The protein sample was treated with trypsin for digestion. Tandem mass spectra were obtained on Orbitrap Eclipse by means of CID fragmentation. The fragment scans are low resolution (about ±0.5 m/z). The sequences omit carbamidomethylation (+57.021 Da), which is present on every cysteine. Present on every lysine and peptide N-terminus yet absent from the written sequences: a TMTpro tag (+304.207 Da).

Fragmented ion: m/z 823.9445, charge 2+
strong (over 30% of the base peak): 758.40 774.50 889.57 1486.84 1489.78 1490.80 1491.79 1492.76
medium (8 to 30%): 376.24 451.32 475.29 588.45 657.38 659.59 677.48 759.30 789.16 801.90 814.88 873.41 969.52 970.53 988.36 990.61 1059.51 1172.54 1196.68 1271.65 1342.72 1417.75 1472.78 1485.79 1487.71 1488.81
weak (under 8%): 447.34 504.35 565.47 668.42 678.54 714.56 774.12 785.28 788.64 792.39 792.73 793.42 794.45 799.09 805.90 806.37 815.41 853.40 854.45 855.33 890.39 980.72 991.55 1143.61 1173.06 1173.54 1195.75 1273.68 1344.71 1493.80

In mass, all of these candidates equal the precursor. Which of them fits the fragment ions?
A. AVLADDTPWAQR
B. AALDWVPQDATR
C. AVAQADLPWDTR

A, namely AVLADDTPWAQR.

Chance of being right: 99%
Peak labels: y5 657.38; y6 758.40; y7 873.41; y8 988.36; y9 1059.51; y10 1172.54; y11 1271.65; b1 376.24; b2 475.29; b3 588.45; b4 659.59; b5 774.50; b6 889.57; b7 990.61; b9 1273.68; b10 1344.71; b11 1472.78; y7-H2O 855.33; y8-H2O 970.53; a2 447.34; parent-H2O++ 814.88; y6 M+1 759.30; b6 M+1 890.39; b7 M+1 991.55